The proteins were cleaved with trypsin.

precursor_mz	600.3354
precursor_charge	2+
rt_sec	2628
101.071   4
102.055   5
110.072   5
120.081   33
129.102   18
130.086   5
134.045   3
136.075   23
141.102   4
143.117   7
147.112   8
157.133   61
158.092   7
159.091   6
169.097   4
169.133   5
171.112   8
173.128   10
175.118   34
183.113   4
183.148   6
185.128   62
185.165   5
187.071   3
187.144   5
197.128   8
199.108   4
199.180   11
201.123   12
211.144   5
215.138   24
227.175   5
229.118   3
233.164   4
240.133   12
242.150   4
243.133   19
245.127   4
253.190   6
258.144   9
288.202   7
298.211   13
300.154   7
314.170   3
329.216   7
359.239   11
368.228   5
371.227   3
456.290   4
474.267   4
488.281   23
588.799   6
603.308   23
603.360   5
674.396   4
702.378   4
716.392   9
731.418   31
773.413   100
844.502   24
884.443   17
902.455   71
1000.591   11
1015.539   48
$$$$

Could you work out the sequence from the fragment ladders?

Neutral mass 1198.656 Da (precursor m/z 600.3354, 2+).

With water plus a proton (19.018) as the starting point, the y ladder from the C-terminus reads:
y1 175.118: +156.100 = R
y2 288.202: +113.084 = L/I
y3 359.239: +71.037 = A
y4 488.281: +129.042 = E
y5 603.308: +115.027 = D
y6 716.392: +113.084 = L/I
y7 773.413: +57.021 = G
y8 902.455: +129.042 = E
y9 1015.539: +113.084 = L/I
Final y -> MH+: 184.12 = tentatively A + L/I, order unknown

b series read N-terminus first; origin at a proton (1.007):
b2 185.128: +184.121 = tentatively A + L/I, order unknown
b3 298.211: +113.083 = L/I

The steps fix <184.121>LEGLDEALR, where a mass stands for residues that they leave open. L stands for leucine or isoleucine, which have the same mass.

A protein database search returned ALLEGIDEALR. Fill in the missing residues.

The gap of 184.121 is AL, calculated 184.121.
Peptide mass: 1198.656 Da (calculated).

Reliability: firm
Peak labels: 773.413 = y7, 902.455 = y8, 185.128 = b2, 157.133 = a2, 1015.539 = y9, 175.118 = y1, 215.138 = internal LE-CO, 488.281 = y4, 603.308 = y5, 243.133 = internal LE, 884.443 = y8-H2O, 298.211 = b3, 201.123 = internal ID-CO, 199.180 = internal LL-CO, 359.239 = y3, 716.392 = y6, 171.112 = internal GI, 288.202 = y2, 143.117 = internal GI-CO, 300.154 = internal LEG, 158.092 = y1-NH3, 227.175 = internal LL, 102.055 = Imm-E, 229.118 = internal ID, 314.170 = internal EAL, 187.071 = internal EG